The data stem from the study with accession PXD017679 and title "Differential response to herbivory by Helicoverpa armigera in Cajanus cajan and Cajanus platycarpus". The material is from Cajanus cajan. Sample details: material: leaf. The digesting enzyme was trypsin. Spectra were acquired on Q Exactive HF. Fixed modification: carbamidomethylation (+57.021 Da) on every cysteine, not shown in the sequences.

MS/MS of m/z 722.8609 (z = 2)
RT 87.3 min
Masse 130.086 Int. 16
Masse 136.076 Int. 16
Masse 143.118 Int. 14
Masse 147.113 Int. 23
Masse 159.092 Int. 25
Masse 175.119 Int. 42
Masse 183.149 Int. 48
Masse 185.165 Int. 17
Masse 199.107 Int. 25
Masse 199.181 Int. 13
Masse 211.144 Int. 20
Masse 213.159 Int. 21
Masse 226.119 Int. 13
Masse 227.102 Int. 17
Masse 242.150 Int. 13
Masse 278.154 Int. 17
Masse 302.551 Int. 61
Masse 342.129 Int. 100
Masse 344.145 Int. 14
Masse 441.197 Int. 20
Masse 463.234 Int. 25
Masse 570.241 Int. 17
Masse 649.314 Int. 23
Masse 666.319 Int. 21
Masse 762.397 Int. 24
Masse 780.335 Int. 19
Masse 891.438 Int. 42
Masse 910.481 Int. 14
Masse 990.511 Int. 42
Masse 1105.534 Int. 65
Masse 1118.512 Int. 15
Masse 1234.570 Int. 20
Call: LPEDVEIWNAMK - secure, 99%
Mods: none
Chemical formula: C65H101N15O20S
Monoisotopic mass: 1443.7068 Da
Precursor error: +0.3 ppm
Backbone bonds with an ion: 10 of 11
From protein: Halomucin (KK1_004216, A0A151SSX5)
Residues: 512-523
Species: Cajanus cajan
Measured neutral mass: 1443.707 Da
Stretches of unproven order: N9-A10
Fragment assignments:
130.086,y1-NH3
147.113,y1
159.092,imm W
183.149,a2
199.107,int PE-CO
211.144,b2
227.102,int PE
278.154,y2
342.129,int PED
344.145,int EDV
441.197,int PEDV
463.234,y4
570.241,int PEDVE
649.314,y5
666.319,y11(2+)
762.397,y6
891.438,y7
990.511,y8
1105.534,y9
1234.570,y10